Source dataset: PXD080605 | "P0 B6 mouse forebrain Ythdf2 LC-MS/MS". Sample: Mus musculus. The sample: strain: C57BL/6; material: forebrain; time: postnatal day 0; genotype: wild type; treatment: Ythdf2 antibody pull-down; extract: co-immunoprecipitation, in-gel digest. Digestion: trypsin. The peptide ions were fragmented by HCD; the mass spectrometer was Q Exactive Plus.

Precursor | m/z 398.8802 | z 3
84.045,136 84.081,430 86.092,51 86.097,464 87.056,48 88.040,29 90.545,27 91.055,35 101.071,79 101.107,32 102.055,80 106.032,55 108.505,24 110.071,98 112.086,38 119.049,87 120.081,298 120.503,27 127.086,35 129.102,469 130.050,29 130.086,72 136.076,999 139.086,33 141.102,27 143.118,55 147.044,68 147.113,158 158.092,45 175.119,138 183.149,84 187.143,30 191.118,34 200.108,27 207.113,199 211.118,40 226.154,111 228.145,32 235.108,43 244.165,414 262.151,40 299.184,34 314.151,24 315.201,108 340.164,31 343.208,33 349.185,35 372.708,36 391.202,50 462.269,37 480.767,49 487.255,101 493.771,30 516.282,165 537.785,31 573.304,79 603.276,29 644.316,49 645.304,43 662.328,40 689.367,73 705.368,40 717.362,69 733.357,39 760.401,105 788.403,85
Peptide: YARPSSAFAPK
Posterior probability: 99%
PTMs: none | Elemental formula: C55H83N15O15 | Calculated mass: 1193.6193 Da | Precursor error: -0.4 ppm | From protein: Cytoplasmic polyadenylation element-binding protein 4 (Cpeb4, Q7TN98) | Position in protein: 348-358 | Neutral mass: 1193.619 Da
Peak labels:
* 147.11 = y(1)
* 244.17 = y(2)
* 315.20 = y(3)
* 462.27 = y(4)
* 480.77 = y(9)²⁺
* 516.28 = y(10)²⁺
* 235.11 = b(2)
* 391.20 = b(3)
* 662.33 = b(6)
* 733.36 = b(7)
* 129.10 = y(1)-H2O
* 130.09 = y(1)-NH3
* 226.15 = y(2)-H2O
* 689.37 = y(7)-H2O
* 644.32 = b(6)-H2O
* 645.30 = b(6)-NH3
* 207.11 = a(2)
* 705.37 = a(7)
* 228.15 = AR internal
* 84.08 = K-NH3 immonium
* 101.11 = K immonium
* 112.09 = R-NH3 immonium
* 120.08 = F immonium
* 136.08 = Y immonium